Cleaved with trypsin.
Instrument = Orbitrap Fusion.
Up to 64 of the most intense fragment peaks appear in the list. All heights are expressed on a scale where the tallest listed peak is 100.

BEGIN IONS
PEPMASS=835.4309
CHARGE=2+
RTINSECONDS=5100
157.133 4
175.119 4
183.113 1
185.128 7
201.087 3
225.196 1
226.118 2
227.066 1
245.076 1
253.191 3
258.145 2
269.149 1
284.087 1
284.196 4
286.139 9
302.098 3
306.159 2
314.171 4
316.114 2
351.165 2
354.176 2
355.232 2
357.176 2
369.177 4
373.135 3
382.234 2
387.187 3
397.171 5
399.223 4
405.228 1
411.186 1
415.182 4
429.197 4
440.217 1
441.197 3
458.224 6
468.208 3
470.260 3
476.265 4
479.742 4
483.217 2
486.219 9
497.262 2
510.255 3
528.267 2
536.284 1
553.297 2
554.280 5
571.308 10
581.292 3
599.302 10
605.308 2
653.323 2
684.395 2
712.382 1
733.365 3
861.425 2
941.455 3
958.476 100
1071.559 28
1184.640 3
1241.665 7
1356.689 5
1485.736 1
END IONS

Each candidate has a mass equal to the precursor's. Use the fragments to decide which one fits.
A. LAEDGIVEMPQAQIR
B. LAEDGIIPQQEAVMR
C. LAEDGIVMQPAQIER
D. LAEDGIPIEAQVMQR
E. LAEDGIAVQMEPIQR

Answer: B (LAEDGIIPQQEAVMR). The b and y ion matches total 12 for A, 21 for B, 12 for C, 13 for D and 12 for E.

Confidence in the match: 99%
Explained peaks: 175.119: y1+, 306.159: y2+, 405.228: y3+, 476.265: y4+, 605.308: y5+, 733.365: y6+, 861.425: y7+, 958.476: y8+, 479.742: y8++, 1071.559: y9+, 536.284: y9++, 1184.640: y10+, 1241.665: y11+, 1356.689: y12+, 1485.736: y13+, 185.128: b2+, 314.171: b3+, 429.197: b4+, 486.219: b5+, 599.302: b6+, 712.382: b7+, 941.455: y8-NH3+, 411.186: b4-H2O+, 468.208: b5-H2O+, 581.292: b6-H2O+, 157.133: a2+, 458.224: a5+, 571.308: a6+, 684.395: a7+, 201.087: internal AE, 226.118: internal PQ, 227.066: internal ED-H2O, 245.076: internal ED, 284.087: internal EDG-H2O, 284.196: internal GII, 286.139: internal DGI, 302.098: internal EDG, 316.114: internal AED, 354.176: internal PQQ, 373.135: internal AEDG, 399.223: internal DGII, 415.182: internal EDGI, 483.217: internal PQQE, 653.323: internal PQQEAV